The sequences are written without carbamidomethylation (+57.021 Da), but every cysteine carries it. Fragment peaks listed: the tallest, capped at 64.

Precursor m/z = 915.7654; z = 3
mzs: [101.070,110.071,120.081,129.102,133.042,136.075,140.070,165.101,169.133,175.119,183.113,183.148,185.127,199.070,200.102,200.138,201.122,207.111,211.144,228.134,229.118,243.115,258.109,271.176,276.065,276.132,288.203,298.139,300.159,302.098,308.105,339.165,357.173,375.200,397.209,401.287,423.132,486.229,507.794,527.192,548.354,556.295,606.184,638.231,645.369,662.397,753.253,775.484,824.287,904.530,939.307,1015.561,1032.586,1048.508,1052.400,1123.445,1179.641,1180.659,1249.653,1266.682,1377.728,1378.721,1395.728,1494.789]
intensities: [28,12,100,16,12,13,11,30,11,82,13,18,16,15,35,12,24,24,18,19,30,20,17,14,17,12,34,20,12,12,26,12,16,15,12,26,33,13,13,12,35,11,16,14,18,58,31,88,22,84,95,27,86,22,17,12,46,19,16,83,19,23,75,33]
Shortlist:
1) FCDSQDADLAQVESFQELNFLLR (very high)
Modifications: only the fixed ones
Formula: C120H181N31O41S
Monoisotopic mass: 2744.2752 Da
Residues the ladder does not order: F1-C2, S4-Q5
Fragment annotation: 101.07: imm. Q, 120.08: imm. F, 133.04: imm. C(cam), 175.12: y1, 185.13: internal LA, 200.10: internal AQ, 200.14: internal QV-CO, 201.12: internal DL-CO, 228.13: internal QV, 229.12: internal DL, 258.11: internal QE, 271.18: y2-NH3, 276.07: internal CD, 276.13: internal FQ, 288.20: y2, 302.10: internal DAD, 308.11: b2, 375.20: internal LNF, 401.29: y3, 423.13: b3, 507.79: y8-H2O²⁺, 548.35: y4, 638.23: b5, 645.37: y5-NH3, 662.40: y5, 753.25: b6, 775.48: y6, 824.29: b7, 904.53: y7, 939.31: b8, 1015.56: y8-NH3, 1032.59: y8, 1052.40: b9, 1123.45: b10, 1179.64: y9, 1249.65: y10-NH3, 1266.68: y10, 1377.73: y11-H2O, 1378.72: y11-H2O isotope, 1395.73: y11, 1494.79: y12

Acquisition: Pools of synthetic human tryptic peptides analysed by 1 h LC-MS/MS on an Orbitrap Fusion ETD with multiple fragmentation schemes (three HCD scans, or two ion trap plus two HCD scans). The sample: run type: standard. The data were collected using HCD fragmentation. Material: synthetic peptides.